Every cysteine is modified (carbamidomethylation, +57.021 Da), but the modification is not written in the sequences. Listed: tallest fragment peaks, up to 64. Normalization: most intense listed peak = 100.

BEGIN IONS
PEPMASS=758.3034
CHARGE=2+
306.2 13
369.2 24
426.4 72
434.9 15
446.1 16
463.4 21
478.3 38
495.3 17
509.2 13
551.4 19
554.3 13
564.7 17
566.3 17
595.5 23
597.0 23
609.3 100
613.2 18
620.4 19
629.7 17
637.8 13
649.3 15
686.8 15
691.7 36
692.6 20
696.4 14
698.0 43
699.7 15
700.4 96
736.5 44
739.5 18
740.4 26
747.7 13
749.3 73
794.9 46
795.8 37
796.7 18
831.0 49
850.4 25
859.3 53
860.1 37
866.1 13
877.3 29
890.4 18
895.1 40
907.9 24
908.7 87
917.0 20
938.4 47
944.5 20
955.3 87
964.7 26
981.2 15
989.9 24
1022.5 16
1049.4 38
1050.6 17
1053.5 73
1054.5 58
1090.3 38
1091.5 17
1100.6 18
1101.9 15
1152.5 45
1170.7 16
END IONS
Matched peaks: y11-H3PO4(2+) at 609.3, y9-H3PO4 at 955.3, p-H2O(2+) at 749.3, y9 at 1053.5, y4 at 426.4, y8 at 938.4, y10 at 1152.5, y9-H3PO4(2+) at 478.3, b9 at 1090.3, b10-H3PO4 at 1049.4, b8-H3PO4 at 877.3, y3 at 369.2, b4 at 463.4, b9 isotope at 1091.5, b10-H3PO4 isotope at 1050.6
Likeliest peptide: SLYVDS(ph)DDDGPPR (firm)
Calculated monoisotopic mass: 1514.5926 Da; Mass error: -0.3 ppm; Order not shown by the fragments: S1-Y3, S6-D9, P11-R13

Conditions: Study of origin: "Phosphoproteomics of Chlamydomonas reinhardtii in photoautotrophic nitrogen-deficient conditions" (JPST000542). The sample: organism: Chlamydomonas reinhardtii; material: cells; medium: photoautotrophic, nitrogen-deficient, air with 5% CO2. Proteins were subjected to digestion with trypsin. Instrument: LTQ Orbitrap. Low-resolution MS/MS; allow 0.5 m/z on fragment masses.